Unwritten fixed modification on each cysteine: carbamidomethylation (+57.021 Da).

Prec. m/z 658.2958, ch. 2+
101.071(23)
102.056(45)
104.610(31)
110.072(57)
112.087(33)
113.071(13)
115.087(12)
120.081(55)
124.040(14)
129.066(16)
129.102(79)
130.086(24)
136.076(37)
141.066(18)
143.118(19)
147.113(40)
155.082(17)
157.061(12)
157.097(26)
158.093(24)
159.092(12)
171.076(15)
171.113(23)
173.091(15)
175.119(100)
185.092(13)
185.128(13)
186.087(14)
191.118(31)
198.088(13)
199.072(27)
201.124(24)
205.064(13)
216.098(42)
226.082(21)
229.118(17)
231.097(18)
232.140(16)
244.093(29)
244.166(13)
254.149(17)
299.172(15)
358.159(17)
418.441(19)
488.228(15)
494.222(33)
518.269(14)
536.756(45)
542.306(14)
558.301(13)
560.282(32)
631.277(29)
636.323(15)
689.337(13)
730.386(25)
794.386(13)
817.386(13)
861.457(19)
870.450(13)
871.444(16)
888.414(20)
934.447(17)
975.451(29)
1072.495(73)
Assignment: NEPSGSLHGMMR
Match confidence: 0.99
Molecular formula: C52H86N18O18S2 | Explained intensity: 37% | Bonds covered: 6 of 11 | Neutral mass: 1314.577 Da
Explained peaks:
101.071(23) <?>
102.056(45) <imm. E>
104.610(31) <?>
110.072(57) <imm. H>
112.087(33) <imm. R-NH3>
113.071(13) <?>
115.087(12) <?>
120.081(55) <?>
124.040(14) <?>
129.066(16) <?>
129.102(79) <?>
130.086(24) <?>
136.076(37) <?>
141.066(18) <?>
143.118(19) <?>
147.113(40) <?>
155.082(17) <?>
157.061(12) <?>
157.097(26) <?>
158.093(24) <y1-NH3>
159.092(12) <?>
171.076(15) <?>
171.113(23) <?>
173.091(15) <?>
175.119(100) <y1>
185.092(13) <?>
185.128(13) <?>
186.087(14) <?>
191.118(31) <?>
198.088(13) <?>
199.072(27) <?>
201.124(24) <?>
205.064(13) <?>
216.098(42) <a2>
226.082(21) <b2-H2O>
229.118(17) <?>
231.097(18) <?>
232.140(16) <?>
244.093(29) <b2>
244.166(13) <?>
254.149(17) <?>
299.172(15) <?>
358.159(17) <?>
418.441(19) <?>
488.228(15) <y9^2>
494.222(33) <y4>
518.269(14) <?>
536.756(45) <y10^2>
542.306(14) <?>
558.301(13) <?>
560.282(32) <?>
631.277(29) <y5>
636.323(15) <?>
689.337(13) <?>
730.386(25) <?>
794.386(13) <?>
817.386(13) <?>
861.457(19) <?>
870.450(13) <?>
871.444(16) <?>
888.414(20) <y8>
934.447(17) <?>
975.451(29) <y9>
1072.495(73) <y10>

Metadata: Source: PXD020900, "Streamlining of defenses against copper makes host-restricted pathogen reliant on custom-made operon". The sample originates from Bordetella bronchiseptica. Conditions of this sample: material: cells; medium: Stainer-Scholte medium. The protease used was trypsin. The spectra were recorded on Q Exactive.